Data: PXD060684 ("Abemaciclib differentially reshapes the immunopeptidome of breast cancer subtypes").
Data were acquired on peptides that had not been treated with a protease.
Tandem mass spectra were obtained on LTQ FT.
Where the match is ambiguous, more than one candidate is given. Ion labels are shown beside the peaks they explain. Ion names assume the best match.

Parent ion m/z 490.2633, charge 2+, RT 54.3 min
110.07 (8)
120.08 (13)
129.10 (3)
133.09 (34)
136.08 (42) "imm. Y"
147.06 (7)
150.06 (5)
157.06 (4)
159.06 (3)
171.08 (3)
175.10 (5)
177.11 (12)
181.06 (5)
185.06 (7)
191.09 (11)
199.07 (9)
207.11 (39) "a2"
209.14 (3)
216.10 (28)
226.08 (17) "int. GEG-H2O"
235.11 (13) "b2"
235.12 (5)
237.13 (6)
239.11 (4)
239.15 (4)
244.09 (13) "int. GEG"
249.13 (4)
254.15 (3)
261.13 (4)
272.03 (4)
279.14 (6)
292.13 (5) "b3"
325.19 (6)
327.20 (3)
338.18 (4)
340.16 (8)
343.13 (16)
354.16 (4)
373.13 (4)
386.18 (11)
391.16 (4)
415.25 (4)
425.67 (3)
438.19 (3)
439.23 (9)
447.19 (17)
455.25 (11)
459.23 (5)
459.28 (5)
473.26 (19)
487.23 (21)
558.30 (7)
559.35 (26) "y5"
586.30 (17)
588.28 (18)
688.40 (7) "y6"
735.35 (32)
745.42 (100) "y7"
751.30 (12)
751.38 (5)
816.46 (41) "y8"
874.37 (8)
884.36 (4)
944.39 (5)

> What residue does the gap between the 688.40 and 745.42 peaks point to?
Subtraction gives 57.02, which matches the residue mass of glycine (G) (57.02).

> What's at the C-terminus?
Leucine or isoleucine (L/I)

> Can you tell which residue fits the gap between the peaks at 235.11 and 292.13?
Peak-to-peak difference 57.02; matches glycine (G), residue mass 57.02.

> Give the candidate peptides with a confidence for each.
1) YAGEGLRTL (0.99)